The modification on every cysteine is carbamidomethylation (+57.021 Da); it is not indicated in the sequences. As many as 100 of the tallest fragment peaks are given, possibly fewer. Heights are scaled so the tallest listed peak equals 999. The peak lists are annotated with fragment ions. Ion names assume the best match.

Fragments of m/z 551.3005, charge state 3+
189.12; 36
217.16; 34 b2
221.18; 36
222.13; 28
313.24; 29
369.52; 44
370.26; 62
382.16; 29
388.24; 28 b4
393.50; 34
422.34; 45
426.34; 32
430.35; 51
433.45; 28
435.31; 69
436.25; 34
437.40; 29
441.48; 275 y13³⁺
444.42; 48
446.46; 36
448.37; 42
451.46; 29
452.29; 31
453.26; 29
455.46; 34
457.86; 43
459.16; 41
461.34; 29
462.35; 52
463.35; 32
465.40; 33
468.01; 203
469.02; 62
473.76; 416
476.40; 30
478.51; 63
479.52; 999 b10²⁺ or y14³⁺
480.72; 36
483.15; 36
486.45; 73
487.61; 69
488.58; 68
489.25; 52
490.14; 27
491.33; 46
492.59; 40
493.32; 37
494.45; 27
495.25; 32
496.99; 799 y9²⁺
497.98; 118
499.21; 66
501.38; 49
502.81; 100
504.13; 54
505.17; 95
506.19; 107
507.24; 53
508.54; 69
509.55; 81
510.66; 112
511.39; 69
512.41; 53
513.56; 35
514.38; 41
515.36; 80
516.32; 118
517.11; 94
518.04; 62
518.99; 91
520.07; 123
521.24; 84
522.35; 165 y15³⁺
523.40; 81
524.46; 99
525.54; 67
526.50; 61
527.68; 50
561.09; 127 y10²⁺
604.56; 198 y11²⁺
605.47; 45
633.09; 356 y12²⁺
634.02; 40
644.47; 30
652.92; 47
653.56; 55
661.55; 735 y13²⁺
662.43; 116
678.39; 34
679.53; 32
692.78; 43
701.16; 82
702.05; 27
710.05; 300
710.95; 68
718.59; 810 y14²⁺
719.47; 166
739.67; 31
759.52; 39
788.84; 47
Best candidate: SENGGSKPSIARPVPR
Estimated confidence: almost certain, 99%
Modified residues: none; Error: -0.3 ppm; Intensity explained: 44%; Bond coverage: 7 of 15; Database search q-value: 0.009; From protein: Uncharacterized protein (TCDM_04668, V5BG30); Position in protein: 187-202; Neutral mass: 1650.880 Da; Order not shown by the fragments: P8-R16

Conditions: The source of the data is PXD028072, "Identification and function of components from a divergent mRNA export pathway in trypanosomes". The specimen is from Trypanosoma cruzi Dm28c. The study looks for protein interactors of the mRNA export factors TcSub2 and TceIF4AIII in Trypanosoma cruzi, to find new parts of the trypanosome mRNA maturation and export machinery. Each bait purification is paired with a wild-type control purification. Experimental condition: strain: Dm28c; treatment: pull-down bait TcSub2. The proteins were cleaved with trypsin. Tandem mass spectra were obtained on LTQ Orbitrap XL ETD. Fragment masses are of low resolution, good to about 0.5 m/z.